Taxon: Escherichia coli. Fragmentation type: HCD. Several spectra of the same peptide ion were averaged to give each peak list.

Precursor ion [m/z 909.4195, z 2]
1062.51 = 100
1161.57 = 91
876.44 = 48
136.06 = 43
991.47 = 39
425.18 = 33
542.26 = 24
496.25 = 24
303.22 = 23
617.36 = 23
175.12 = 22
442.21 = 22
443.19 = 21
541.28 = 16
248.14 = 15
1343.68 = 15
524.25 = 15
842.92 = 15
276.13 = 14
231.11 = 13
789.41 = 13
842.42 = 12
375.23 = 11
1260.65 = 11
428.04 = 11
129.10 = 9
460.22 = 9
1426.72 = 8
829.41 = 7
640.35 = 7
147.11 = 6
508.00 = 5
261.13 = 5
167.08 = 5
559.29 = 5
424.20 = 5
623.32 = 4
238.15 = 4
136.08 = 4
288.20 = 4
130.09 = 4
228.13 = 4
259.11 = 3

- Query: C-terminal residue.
  R = arginine.

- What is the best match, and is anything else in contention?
  QFTT(ph)VVADSGDIESIR [strong, 85%]; else QFT(ph)TVVADSGDIESIR [very weak, 15%]
Localization is not certain.

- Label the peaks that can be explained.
  - y(1), 175.12
- a(2), 248.14
- b(2)-NH3, 259.11
- b(2), 276.13
- y(2), 288.20
- y(3), 375.23
- b(4)-H3PO4, 460.22
- b(5)-H3PO4, 559.29
- y(5), 617.36
- y(7), 789.41
- y(8), 876.44
- y(9), 991.47
- y(10), 1062.51
- y(11), 1161.57
- y(12), 1260.65
- y(13)-H3PO4, 1343.68

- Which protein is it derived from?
  Transaldolase A (talA, P0A867), residues 9 to 24.

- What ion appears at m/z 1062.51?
  The ion observed at m/z 1062.51 is y(10). It represents the last 10 residues (ADSGDIESIR), charge 1+.

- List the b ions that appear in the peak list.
  b2.

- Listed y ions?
  y1, y2, y3, y5, y7, y8, y9, y10, y11 and y12.